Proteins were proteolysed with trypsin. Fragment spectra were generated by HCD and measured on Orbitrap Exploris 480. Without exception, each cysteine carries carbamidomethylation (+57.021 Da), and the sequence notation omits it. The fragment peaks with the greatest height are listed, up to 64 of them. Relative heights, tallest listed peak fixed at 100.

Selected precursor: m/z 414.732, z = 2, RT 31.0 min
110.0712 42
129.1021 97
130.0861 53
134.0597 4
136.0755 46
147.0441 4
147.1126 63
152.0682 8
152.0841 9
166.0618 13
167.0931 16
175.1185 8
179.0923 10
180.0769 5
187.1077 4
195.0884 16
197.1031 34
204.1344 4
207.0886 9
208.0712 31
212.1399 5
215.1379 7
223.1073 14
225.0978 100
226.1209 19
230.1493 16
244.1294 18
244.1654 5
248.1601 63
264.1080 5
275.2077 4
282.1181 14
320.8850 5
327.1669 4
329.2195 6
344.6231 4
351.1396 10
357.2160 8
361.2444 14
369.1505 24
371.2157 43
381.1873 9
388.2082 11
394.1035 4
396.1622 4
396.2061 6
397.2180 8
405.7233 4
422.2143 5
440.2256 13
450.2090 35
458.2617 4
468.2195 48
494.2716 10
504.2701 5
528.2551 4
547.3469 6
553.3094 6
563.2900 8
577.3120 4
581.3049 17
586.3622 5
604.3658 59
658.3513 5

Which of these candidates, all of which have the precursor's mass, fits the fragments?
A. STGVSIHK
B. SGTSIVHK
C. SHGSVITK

SHGSVITK, option C. The matched b and y ions number 2 for A, 2 for B and 11 for C.

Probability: 99%
Matched peaks: 110.0712 imm(H), 129.1021 y1-H2O, 130.0861 y1-NH3, 147.1126 y1, 167.0931 internal HG-CO, 187.1077 internal SV, 195.0884 internal HG, 197.1031 a2, 207.0886 b2-H2O, 215.1379 internal IT, 225.0978 b2, 230.1493 y2-H2O, 244.1294 internal GSV, 248.1601 y2, 264.1080 b3-H2O, 282.1181 b3, 351.1396 b4-H2O, 361.2444 y3, 369.1505 b4, 371.2157 y7 2+, 381.1873 internal HGSV, 405.7233 parent-H2O 2+, 440.2256 a5, 450.2090 b5-H2O, 468.2195 b5, 547.3469 y5, 553.3094 a6, 563.2900 b6-H2O, 581.3049 b6, 604.3658 y6